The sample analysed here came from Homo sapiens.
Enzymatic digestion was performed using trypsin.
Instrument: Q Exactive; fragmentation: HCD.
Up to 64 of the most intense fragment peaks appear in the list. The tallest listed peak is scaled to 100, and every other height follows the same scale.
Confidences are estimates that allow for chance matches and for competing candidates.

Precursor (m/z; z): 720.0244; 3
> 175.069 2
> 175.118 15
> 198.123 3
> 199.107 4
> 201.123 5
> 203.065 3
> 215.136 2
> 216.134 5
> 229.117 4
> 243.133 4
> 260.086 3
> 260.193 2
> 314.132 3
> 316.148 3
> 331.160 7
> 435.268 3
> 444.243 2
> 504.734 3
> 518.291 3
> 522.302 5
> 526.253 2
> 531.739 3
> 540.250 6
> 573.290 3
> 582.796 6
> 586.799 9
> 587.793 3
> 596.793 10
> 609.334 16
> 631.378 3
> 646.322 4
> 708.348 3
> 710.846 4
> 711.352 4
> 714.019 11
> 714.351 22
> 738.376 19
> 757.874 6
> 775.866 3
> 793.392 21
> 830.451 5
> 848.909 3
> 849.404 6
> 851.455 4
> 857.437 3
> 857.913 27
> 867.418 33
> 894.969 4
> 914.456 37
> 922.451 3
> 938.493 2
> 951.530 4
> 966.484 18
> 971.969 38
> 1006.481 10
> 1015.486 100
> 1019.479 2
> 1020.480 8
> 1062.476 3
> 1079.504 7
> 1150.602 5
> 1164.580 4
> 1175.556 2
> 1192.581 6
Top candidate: KSDLEANVEALVEESSFLR with a sodium ion in place of a proton (+21.982 Da) (unlocalised), good
Protein match: Keratin, type II cuticular Hb5 (KRT85, P78386)
Protein positions: 239-257
Taxon: Homo sapiens
Identified fragments: y1 175.118 | y3 435.268 | y4 522.302 | y5 609.334 | y6 738.376 | y7 867.418 | y8 966.484 | y10 1150.602 | y13 2+ 757.874 | y14 2+ 793.392 | y15 2+ 857.913 | y16 2+ 914.456 | y17 2+ 971.969 | y18 2+ 1015.486 | b2 216.134 | b3 331.160 | b4 444.243 | b5 573.290 | b8 857.437 | b9 2+ 504.734 | b10 1079.504 | b10 2+ 540.250 | b11 1192.581 | b11 2+ 596.793 | b12 2+ 646.322 | b13 2+ 710.846 | y7-H2O 849.404 | y15-H2O 2+ 848.909 | y18-H2O 2+ 1006.481 | b2-H2O 198.123 | b2-NH3 199.107 | b3-NH3 314.132 | b10-NH3 1062.476 | b10-NH3 2+ 531.739 | b11-NH3 1175.556 | b11-H2O 2+ 587.793 | a11 1164.580 | prec-H2O 3+ 714.019 | prec-NH3 3+ 714.351 | int DL-CO 201.123 | int SD 203.065 | int LE-CO 215.136 | int DL 229.117 | int LE 243.133 | int SDL 316.148 | b13 2+ 13C 711.352